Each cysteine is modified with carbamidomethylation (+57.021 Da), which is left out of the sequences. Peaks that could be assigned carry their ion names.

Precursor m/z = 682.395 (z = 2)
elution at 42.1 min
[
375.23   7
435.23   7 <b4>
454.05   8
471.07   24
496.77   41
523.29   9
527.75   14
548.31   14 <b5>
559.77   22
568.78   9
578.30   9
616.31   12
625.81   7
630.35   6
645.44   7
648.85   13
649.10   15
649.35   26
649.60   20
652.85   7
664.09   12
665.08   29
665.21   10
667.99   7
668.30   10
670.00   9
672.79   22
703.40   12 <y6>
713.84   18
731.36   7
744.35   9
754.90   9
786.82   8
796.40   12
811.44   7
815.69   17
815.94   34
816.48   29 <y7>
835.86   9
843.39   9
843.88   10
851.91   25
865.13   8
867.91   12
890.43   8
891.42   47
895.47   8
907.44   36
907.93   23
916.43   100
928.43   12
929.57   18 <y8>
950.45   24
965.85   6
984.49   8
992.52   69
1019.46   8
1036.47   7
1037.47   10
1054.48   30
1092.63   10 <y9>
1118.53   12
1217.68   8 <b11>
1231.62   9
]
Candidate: TGLYIIDSQLLK
ID confidence: probable, 90%
PTMs: none; Elemental formula: C63H106N14O19; Calculated monoisotopic mass: 1362.7759 Da; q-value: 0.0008; Measured neutral mass: 1362.775 Da; Residues the ladder does not order: T1-L3, D7-L11

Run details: Sample: Staphylococcus aureus. Activity-based protein profiling was used to find active retaining glycosidases in methicillin-resistant Staphylococcus aureus as possible drug targets. Live USA300 JE2 cells were labelled with a cocktail of three biotinylated glycosidase probes or with DMSO vehicle, in three biological replicates, and the probe-bound proteins were enriched on streptavidin and identified by LC-MS/MS. Candidate enzymes were then tested by CRISPRi silencing for growth, biofilm formation and virulence. Sample details: strain: USA300 JE2; material: cells; medium: tryptic soy agar with 100 mM MgCl2; time: 24 h growth; extract: streptavidin enrichment of probe-labelled proteins. The protease used was trypsin. Instrument: LTQ Orbitrap (fragmentation by CID).